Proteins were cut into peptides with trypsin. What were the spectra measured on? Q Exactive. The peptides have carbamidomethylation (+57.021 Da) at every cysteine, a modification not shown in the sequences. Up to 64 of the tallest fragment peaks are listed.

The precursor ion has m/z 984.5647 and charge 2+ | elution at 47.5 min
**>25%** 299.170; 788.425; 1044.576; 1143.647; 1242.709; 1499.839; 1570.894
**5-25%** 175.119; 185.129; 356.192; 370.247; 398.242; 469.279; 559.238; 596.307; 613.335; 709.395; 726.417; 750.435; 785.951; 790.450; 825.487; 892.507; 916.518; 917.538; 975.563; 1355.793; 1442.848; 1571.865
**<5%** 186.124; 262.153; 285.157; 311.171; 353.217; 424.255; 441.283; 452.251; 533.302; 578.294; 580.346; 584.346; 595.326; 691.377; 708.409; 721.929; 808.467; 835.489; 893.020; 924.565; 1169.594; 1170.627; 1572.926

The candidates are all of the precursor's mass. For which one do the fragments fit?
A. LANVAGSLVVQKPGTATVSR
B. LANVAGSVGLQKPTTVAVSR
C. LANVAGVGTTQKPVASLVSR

Option A, LANVAGSLVVQKPGTATVSR. b and y ions that find a matching peak: 26 for A, 16 for B and 14 for C.

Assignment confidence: 99%
Annotated peaks:
y1	175.119
y2	262.153
y5	533.302
y7	691.377
y8	788.425
y9	916.518
y10	1044.576
y11	1143.647
y12	1242.709
y13	1355.793
y14	1442.848
y14++	721.929
y15	1499.839
y15++	750.435
y16	1570.894
y16++	785.951
y17++	835.489
y18++	892.507
b2	185.129
b3	299.170
b4	398.242
b5	469.279
b7	613.335
b8	726.417
b9	825.487
b10	924.565
b5-NH3	452.251
b7-H2O	595.326
b7-NH3	596.307
b8-H2O	708.409
b8-NH3	709.395
b9-NH3	808.467
a4	370.247
a5	441.283
precursor-H2O++	975.563
ANV internal	285.157
ANVA internal	356.192